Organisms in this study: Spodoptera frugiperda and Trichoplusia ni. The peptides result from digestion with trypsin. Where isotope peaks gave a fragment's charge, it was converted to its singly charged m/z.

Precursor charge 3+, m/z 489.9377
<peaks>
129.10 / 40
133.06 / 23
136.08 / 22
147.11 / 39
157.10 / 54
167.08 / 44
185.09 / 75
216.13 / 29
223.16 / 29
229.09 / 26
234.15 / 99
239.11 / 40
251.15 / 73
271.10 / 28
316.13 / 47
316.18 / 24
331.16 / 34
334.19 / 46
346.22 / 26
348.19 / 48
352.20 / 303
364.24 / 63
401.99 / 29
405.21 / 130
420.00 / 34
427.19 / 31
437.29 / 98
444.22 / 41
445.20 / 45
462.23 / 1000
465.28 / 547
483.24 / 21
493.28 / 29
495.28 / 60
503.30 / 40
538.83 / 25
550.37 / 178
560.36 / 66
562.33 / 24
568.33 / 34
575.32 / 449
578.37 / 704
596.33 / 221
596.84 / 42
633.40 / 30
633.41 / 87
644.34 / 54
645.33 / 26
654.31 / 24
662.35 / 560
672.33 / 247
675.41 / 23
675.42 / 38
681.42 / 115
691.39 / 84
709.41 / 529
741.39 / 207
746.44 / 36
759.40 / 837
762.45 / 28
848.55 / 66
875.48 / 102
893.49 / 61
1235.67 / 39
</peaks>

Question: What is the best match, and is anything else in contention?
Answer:
#1 LTHLLMPSLGGNSK, 0.99

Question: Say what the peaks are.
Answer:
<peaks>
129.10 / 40 y1-H2O
133.06 / 23 n/a
136.08 / 22 n/a
147.11 / 39 y1
157.10 / 54 internal PS-CO
167.08 / 44 internal PS-H2O
185.09 / 75 internal PS
216.13 / 29 y2-H2O
223.16 / 29 internal HL-CO
229.09 / 26 internal GGN
234.15 / 99 y2
239.11 / 40 internal TH
251.15 / 73 internal HL
271.10 / 28 n/a
316.13 / 47 internal GGNS
316.18 / 24 n/a
331.16 / 34 y3-NH3
334.19 / 46 b3-H2O
346.22 / 26 n/a
348.19 / 48 y3
352.20 / 303 b3
364.24 / 63 internal HLL
401.99 / 29 n/a
405.21 / 130 y4
420.00 / 34 n/a
427.19 / 31 n/a
437.29 / 98 a4
444.22 / 41 y5-H2O
445.20 / 45 y5-NH3
462.23 / 1000 y5
465.28 / 547 b4
483.24 / 21 n/a
493.28 / 29 n/a
495.28 / 60 internal HLLM
503.30 / 40 n/a
538.83 / 25 n/a
550.37 / 178 a5
560.36 / 66 b5-H2O
562.33 / 24 n/a
568.33 / 34 n/a
575.32 / 449 y6
578.37 / 704 b5
596.33 / 221 n/a
596.84 / 42 n/a
633.40 / 30 n/a
633.41 / 87 n/a
644.34 / 54 y7-H2O
645.33 / 26 y7-NH3
654.31 / 24 n/a
662.35 / 560 y7
672.33 / 247 n/a
675.41 / 23 n/a
675.42 / 38 n/a
681.42 / 115 a6
691.39 / 84 b6-H2O
709.41 / 529 b6
741.39 / 207 y8-H2O
746.44 / 36 n/a
759.40 / 837 y8
762.45 / 28 n/a
848.55 / 66 n/a
875.48 / 102 b8-H2O
893.49 / 61 b8
1235.67 / 39 y12-H2O
</peaks>

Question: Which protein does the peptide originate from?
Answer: Protein claret segregational (LOC118267109, A0A2H1WLZ7, Spodoptera frugiperda), residues 577 to 590 (other genes whose proteins hold it: 1).

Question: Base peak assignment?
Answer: mz=462.23; ion=y5; description=the last 5 residues (GGNSK), charge 1+